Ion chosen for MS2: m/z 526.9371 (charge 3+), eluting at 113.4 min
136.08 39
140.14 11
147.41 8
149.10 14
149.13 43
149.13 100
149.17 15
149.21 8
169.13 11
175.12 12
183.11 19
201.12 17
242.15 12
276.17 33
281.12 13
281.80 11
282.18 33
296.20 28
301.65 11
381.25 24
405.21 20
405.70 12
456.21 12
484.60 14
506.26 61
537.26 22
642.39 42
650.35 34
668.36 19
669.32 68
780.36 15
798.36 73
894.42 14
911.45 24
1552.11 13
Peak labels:
175.12  y1
276.17  y2
405.21  y3
506.26  y4
669.32  y5
798.36  y6
911.45  y7
668.36  b7
780.36  y6-H2O
894.42  y7-NH3
537.26  b6-H2O
650.35  b7-H2O
136.08  immonium Y
Likeliest peptide: GPDALTLLEYTETR, almost certain, 99%
Formula: C69H111N17O25
Theoretical neutral mass: 1577.7937 Da
Matched intensity: 48%
Bonds covered: 7 of 13
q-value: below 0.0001
Protein match: CDK5 regulatory subunit-associated protein 3 (CDK5RAP3, Q96JB5)
Protein's organism: Homo sapiens
Observed mass: 1577.789 Da
Order not shown by the fragments: G1-L7

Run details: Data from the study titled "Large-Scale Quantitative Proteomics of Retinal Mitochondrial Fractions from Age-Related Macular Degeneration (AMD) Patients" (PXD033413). organism=Homo sapiens. Experimental condition: material: retinal pigment epithelium, organelle-enriched fraction; clinical group: early AMD (Minnesota Grading System stage 2). The enzyme used for digestion was trypsin. The measurements were made on Orbitrap Fusion Lumos.